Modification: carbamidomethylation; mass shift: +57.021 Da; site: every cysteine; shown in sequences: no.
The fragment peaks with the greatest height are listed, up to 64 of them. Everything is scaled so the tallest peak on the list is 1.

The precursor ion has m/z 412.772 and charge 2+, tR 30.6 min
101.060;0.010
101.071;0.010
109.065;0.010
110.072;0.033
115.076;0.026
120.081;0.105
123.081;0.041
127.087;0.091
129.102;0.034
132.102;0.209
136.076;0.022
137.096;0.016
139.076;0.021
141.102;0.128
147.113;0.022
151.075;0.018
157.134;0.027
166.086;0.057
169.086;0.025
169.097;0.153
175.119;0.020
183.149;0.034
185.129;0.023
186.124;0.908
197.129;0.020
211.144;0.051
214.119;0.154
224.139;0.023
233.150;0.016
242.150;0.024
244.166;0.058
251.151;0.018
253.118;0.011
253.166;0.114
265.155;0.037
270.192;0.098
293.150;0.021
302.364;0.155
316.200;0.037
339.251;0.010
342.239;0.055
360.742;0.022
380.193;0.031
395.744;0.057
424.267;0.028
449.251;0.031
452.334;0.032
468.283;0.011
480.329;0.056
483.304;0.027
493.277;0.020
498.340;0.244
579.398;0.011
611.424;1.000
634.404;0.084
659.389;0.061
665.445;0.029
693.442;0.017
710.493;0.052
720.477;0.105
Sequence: NVIRPIL, 98%
Modified residues: none; Theoretical neutral mass: 823.5280 Da; Cleavages seen: 5 of 6; Observed mass: 823.529 Da; Order taken from the database: P5-I6
Assigned peaks:
mz,ion
132.10,y1
183.15,int(PI-CO)
186.12,a2
211.14,int(PI)
214.12,b2
233.15,b4-H2O 2+
270.19,int(IR)
342.24,y3
480.33,y4-H2O
483.30,b4
498.34,y4
611.42,y5
665.45,a6
693.44,b6
710.49,y6

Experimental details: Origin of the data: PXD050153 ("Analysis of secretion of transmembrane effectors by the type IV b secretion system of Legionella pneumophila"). Biological source: Legionella pneumophila. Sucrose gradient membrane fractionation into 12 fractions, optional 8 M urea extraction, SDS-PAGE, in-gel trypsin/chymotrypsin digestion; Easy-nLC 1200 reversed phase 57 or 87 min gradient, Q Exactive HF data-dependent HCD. Protein cleavage by trypsin. Fragmentation: HCD.